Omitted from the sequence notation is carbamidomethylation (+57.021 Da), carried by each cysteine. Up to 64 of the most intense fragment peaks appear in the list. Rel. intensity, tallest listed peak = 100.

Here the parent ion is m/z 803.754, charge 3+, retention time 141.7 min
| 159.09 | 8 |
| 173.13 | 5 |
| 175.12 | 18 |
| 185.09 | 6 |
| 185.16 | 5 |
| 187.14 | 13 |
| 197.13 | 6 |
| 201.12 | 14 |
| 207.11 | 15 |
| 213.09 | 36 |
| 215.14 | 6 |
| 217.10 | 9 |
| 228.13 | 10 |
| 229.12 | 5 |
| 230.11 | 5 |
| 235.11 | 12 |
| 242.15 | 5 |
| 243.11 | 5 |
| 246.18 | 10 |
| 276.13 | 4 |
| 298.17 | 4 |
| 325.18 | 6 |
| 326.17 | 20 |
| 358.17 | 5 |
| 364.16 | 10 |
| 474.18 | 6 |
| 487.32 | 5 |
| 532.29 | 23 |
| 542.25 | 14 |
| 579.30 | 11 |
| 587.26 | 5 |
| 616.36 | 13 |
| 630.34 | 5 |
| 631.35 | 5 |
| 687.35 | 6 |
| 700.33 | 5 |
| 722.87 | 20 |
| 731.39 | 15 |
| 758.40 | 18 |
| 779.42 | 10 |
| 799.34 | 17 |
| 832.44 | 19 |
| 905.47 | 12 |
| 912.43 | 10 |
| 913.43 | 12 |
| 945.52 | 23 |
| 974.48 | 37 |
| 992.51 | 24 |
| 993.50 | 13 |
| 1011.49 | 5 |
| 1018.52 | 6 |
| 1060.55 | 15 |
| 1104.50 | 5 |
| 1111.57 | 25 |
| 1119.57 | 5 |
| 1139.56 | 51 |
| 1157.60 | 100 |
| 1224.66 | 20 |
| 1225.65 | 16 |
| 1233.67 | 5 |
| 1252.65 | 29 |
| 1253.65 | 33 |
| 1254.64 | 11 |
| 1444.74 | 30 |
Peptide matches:
#1 MRLTQGAFSFLPDLTDEQIVK: 0.99
Formula: C108H173N27O33S
Calculated monoisotopic mass: 2408.2410 Da
Intensity explained: 68%
Precursor neutral mass: 2408.240 Da
Residues whose order the peaks leave open: M1-L3, T4-Q5, Q18-I19, V20-K21
Interpreted peaks: 185.09 [internal PD-CO], 187.14 [internal LT-CO], 197.13 [internal LT-H2O], 201.12 [b3++], 207.11 [internal FS-CO], 213.09 [internal PD], 215.14 [internal LT], 217.10 [internal FS-H2O], 229.12 [internal DL], 230.11 [internal TQ], 235.11 [internal FS], 242.15 [internal QI], 246.18 [y2], 276.13 [internal GAF], 326.17 [internal LPD], 474.18 [internal TDEQ], 487.32 [y4], 542.25 [internal PDLTD], 579.30 [y10++], 616.36 [y5], 630.34 [b5], 687.35 [b6], 731.39 [y6], 758.40 [b7], 832.44 [y7], 905.47 [b8], 945.52 [y8], 974.48 [b9-H2O], 992.51 [b9], 1060.55 [y9], 1111.57 [a10], 1139.56 [b10], 1157.60 [y10], 1252.65 [b11], 1253.65 [y11-NH3]

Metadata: Proteolysis was carried out with trypsin. The instrument used was Q Exactive.